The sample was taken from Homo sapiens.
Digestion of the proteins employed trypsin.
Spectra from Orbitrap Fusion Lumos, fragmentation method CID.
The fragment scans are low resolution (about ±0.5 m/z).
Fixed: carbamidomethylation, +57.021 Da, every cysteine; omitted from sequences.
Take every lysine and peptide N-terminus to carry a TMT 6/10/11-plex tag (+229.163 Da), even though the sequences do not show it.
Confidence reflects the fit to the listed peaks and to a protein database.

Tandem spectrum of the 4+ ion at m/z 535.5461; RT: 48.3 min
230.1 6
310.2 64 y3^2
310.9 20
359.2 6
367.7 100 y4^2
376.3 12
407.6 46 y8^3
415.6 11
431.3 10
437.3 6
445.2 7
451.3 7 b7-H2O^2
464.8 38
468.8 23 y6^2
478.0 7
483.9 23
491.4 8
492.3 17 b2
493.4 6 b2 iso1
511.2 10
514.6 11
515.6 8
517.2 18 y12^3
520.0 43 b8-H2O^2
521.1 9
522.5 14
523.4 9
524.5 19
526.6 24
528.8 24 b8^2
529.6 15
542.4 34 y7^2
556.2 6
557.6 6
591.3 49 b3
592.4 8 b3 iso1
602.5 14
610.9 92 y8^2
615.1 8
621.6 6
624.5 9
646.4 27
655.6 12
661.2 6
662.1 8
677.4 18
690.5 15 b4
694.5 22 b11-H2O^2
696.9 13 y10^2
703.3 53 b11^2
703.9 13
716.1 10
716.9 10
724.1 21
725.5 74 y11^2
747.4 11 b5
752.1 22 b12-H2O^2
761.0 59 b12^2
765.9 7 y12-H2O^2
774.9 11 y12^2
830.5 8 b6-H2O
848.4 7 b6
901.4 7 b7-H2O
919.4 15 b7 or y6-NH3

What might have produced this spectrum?
VYVVGTAHFSDDSKR
How sure: 99%
Could also be: none

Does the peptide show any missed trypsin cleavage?
Missed cleavage count: 1; located after K14.